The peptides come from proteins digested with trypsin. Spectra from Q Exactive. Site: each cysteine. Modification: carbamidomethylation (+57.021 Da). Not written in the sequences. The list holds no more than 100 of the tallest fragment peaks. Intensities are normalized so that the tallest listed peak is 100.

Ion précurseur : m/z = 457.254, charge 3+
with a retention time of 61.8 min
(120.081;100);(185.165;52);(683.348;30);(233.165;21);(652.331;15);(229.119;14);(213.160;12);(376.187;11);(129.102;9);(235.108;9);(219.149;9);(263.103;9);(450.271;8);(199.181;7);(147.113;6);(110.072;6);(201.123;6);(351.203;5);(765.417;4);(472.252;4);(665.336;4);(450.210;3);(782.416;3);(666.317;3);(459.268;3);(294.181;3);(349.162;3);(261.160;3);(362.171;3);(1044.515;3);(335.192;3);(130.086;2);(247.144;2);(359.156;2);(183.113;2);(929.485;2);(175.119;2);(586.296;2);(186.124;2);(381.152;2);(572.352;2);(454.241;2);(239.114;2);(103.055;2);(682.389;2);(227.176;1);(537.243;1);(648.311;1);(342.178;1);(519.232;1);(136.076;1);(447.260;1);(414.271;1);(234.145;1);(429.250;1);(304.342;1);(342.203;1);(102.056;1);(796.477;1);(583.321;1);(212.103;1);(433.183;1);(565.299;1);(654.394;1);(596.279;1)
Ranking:
1. VILDFVPNHTSK - 0.99
Formula: C63H100N16O18 | Intensity explained: 78% | Bonds covered: 10 of 11 | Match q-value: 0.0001 | Precursor neutral mass: 1368.740 Da
Assigned peaks:
H immonium 110.072
F immonium 120.081
y1-H2O 129.102
y1-NH3 130.086
y1 147.113
a2 185.165
internal-IL-CO 199.181
internal-LD-CO 201.123
internal-PN 212.103
b2 213.160
internal-FV-CO 219.149
internal-IL 227.176
internal-LD 229.119
y2 234.145
internal-DF-CO 235.108
internal-HT 239.114
internal-FV 247.144
internal-DF 263.103
y3 335.192
y6²⁺ 342.178
internal-ILD 342.203
internal-PNH 349.162
internal-DFV 362.171
internal-LDF 376.187
internal-PNHT 450.210
y4-H2O 454.241
y4 472.252
internal-PNHTS 537.243
y5 586.296
y6-H2O 665.336
y6-NH3 666.317
y6 683.348
y7 782.416
y8 929.485
y9 1044.515
Probably mixed in: FLSDVGFK/2 at m/z 456.74, with b2 261.160, y2 294.181, y3 351.203, y4 450.271, y5 565.299, y6 652.331, y7 765.417